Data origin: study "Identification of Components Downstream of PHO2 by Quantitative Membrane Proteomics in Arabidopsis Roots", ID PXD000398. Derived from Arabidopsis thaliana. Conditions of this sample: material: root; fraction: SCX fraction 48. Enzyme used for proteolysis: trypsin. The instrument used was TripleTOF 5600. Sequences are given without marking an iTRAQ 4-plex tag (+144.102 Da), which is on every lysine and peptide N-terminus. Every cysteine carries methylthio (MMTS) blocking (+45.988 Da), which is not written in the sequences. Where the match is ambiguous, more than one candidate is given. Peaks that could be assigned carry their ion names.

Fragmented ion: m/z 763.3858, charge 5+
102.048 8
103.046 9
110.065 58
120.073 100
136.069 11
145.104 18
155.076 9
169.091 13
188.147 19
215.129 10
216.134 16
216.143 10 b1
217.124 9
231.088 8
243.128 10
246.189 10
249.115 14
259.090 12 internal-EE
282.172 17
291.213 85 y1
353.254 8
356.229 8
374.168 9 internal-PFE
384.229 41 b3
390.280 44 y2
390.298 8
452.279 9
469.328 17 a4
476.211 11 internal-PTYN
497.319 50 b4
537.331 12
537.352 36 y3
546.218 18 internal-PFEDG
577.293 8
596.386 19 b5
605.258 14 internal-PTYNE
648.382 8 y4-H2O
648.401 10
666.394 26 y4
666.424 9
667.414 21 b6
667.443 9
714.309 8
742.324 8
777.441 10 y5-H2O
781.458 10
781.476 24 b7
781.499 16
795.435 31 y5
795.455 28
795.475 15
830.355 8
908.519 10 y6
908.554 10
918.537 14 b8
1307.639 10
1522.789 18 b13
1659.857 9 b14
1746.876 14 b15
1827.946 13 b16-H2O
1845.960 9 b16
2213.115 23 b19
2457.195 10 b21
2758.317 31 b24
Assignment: APALVANHPTYNEHSVFYGPFEDGFLEEFVK (0.99)
Mods: only the fixed ones | Molecular formula: C174[13C]6H254N40[15N]2O50 | Explained intensity: 55% | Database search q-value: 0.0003